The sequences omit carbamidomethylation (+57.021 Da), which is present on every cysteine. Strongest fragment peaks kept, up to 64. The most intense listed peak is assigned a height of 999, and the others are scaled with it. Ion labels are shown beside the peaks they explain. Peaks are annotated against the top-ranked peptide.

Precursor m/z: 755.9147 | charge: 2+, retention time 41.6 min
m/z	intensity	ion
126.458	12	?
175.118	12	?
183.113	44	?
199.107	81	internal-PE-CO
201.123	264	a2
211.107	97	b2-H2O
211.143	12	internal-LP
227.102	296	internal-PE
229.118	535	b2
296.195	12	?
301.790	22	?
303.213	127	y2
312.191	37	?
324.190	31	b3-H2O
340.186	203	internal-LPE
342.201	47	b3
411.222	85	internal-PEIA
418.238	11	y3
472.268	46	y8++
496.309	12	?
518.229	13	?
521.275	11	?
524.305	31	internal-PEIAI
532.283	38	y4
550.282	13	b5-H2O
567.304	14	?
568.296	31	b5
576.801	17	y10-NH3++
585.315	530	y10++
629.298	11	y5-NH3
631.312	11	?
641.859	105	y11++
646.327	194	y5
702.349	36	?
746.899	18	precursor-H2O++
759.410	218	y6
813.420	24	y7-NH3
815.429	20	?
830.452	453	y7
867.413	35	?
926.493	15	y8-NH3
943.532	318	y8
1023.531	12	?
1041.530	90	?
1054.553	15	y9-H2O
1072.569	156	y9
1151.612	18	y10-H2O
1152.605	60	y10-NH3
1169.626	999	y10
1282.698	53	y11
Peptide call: EVLPEIAINNDRK
Est. probability: 99%
Modifications: none; Share of listed intensity explained: 93%; Organism: Sordaria macrospora; Order not shown by the fragments: E1-V2, R12-K13

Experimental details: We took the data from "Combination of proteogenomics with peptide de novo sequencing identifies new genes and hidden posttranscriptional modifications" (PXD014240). The sample originates from Sordaria macrospora. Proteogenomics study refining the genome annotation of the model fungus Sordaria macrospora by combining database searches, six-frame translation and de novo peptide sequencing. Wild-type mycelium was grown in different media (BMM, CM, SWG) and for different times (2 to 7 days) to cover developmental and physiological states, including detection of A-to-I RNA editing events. Experimental condition: strain: R19027 (wild type); genotype: wild type; genome: PRJNA391581; material: mycelium; time: 7 days; medium: BMM liquid medium; method: trypsin digestion, pH 8. Digestion enzyme: trypsin.